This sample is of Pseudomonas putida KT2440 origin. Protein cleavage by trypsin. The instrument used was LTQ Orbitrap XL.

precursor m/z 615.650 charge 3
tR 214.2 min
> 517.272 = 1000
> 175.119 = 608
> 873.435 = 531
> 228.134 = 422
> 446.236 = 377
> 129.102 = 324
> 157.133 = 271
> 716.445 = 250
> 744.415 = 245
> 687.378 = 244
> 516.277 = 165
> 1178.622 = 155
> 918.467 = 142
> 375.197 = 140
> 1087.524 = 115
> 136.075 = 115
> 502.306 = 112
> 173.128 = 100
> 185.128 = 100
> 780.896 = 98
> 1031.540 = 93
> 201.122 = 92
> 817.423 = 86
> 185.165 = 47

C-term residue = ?
Arginine, i.e. R.

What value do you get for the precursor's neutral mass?
Using (m/z − 1.00728) × 3, the mass is 1843.928 Da.

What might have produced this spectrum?
#1 VPFATVEEVDAAVAAAER - fairly confident, 90%

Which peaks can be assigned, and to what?
173.128 is int. TV-CO, 175.119 is y1, 201.122 is int. TV, 375.197 is y3, 446.236 is y4, 516.277 is b5, 517.272 is y5, 687.378 is y7, 873.435 is b8, 1087.524 is b10

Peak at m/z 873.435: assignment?
The peak at m/z 873.435 is the ion b8, which here means the first 8 residues (VPFATVEE), charge 1+.

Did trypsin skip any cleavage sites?
None.